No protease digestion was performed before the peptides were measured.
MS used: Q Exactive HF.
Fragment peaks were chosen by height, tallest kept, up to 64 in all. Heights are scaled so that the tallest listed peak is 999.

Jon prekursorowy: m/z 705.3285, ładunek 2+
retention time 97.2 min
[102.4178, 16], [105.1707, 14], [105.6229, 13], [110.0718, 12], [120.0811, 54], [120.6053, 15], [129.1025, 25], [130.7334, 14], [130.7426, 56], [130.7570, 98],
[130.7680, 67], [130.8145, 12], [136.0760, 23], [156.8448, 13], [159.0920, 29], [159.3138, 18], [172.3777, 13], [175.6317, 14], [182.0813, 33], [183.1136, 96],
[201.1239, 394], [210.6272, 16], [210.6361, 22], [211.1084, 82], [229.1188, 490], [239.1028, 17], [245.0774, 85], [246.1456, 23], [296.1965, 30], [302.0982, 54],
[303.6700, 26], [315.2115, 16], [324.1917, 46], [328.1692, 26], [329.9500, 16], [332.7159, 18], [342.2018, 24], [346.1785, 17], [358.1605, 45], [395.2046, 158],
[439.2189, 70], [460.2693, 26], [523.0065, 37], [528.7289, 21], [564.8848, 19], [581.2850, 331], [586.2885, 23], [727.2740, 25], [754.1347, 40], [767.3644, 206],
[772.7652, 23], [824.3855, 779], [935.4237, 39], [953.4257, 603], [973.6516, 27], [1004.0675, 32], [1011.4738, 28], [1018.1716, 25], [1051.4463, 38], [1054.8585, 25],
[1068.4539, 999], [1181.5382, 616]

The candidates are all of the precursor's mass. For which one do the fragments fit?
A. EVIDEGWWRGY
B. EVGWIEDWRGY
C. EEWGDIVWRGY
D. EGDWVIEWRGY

EVIDEGWWRGY (A). Matched b and y ion counts: 11 for A, 7 for B, 5 for C and 6 for D.

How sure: very high
Assigned peaks: 182.08 y1 | 239.10 y2 | 395.20 y3 | 581.29 y4 | 767.36 y5 | 824.39 y6 | 953.43 y7 | 1068.45 y8 | 1181.54 y9 | 229.12 b2 | 342.20 b3 | 935.42 y7-H2O | 211.11 b2-H2O | 324.19 b3-H2O | 439.22 b4-H2O | 201.12 a2 | 245.08 DE internal | 302.10 DEG internal | 358.16 IDE internal | 586.29 GWWR internal | 136.08 Y immonium | 159.09 W immonium